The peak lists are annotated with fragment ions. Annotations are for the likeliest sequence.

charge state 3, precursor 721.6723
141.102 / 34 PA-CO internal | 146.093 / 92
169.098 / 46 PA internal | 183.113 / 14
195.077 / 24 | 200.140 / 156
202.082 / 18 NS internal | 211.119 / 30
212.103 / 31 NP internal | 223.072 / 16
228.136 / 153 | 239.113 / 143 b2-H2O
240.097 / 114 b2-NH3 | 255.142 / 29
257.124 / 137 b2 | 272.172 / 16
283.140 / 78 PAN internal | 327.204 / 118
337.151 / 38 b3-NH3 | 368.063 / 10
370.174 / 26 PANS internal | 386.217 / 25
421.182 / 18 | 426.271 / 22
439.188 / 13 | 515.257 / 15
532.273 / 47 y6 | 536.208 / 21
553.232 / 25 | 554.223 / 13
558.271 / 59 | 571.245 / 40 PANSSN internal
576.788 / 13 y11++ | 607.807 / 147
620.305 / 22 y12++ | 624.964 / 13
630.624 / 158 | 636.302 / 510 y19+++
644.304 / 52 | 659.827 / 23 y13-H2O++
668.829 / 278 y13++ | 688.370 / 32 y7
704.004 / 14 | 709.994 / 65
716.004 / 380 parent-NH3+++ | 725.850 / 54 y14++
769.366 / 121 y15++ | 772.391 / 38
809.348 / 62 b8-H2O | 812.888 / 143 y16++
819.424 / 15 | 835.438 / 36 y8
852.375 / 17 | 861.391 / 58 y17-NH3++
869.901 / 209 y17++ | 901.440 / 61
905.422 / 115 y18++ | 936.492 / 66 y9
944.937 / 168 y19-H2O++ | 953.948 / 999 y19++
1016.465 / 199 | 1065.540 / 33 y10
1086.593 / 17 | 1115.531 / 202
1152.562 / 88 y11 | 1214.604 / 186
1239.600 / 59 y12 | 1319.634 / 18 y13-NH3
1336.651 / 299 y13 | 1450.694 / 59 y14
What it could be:
1) QQPANSSNPSSETFRPSGSGK, confident
Mods: none | Calculated monoisotopic mass: 2161.9988 Da | Intensity explained: 69% | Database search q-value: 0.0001 | Precursor neutral mass: 2161.995 Da

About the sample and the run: Organism of origin: Arabidopsis thaliana. The study asks how the disordered TPLATE complex subunits AtEH1 and AtEH2 drive biomolecular condensation during clathrin-mediated endocytosis in plants. Proximity labelling with AtEH1 fused to TurboID in Arabidopsis cell suspension cultures identified proximal proteins, compared against a large set of TurboID experiments with unrelated baits. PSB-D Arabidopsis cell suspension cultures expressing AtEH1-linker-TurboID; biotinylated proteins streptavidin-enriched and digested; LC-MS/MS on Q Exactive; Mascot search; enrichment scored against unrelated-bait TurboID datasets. Recorded for this sample: strain: PSB-D; material: cell suspension culture. Protease for the digest: trypsin. Tandem mass spectra were obtained on Q Exactive.